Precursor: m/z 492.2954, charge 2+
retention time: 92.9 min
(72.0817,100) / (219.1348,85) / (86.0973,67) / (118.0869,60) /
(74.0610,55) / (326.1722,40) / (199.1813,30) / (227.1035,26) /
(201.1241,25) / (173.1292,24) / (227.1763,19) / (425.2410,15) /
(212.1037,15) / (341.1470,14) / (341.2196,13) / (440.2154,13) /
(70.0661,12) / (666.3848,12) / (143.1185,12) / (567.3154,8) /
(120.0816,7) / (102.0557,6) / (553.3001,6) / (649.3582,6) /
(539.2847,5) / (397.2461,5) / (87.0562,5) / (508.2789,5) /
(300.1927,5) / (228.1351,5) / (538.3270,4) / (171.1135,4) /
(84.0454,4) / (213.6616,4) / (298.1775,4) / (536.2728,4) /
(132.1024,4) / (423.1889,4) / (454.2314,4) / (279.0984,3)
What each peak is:
- imm(P), 70.0661
- imm(V), 72.0817
- imm(T), 74.0610
- imm(E-H2O), 84.0454
- imm(L/I), 86.0973
- imm(N), 87.0562
- imm(E), 102.0557
- y1, 118.0869
- a2, 199.1813
- y2-H2O, 201.1241
- int NP, 212.1037
- y2, 219.1348
- int PE, 227.1035
- b2, 227.1763
- int LN, 228.1351
- y3-H2O, 300.1927
- int PEV, 326.1722
- int NPE, 341.1470
- b3, 341.2196
- int PEVV, 425.2410
- int NPEV, 440.2154
- int LNPE, 454.2314
- b5, 567.3154
- b6-NH3, 649.3582
- b6, 666.3848
First choice: ILNPEVVTV
Probability: 85%
Modified residues: none
Theoretical neutral mass: 982.5699 Da
Error: +6.4 ppm
Share of listed intensity explained: 87%
Cleavages seen: 6 of 8

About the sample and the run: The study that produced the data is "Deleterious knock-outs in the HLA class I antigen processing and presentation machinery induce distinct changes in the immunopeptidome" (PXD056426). Sample from Homo sapiens. The peptides under study were measured in the absence of a protease digestion step. Which instrument and fragmentation? Q Exactive HF and HCD.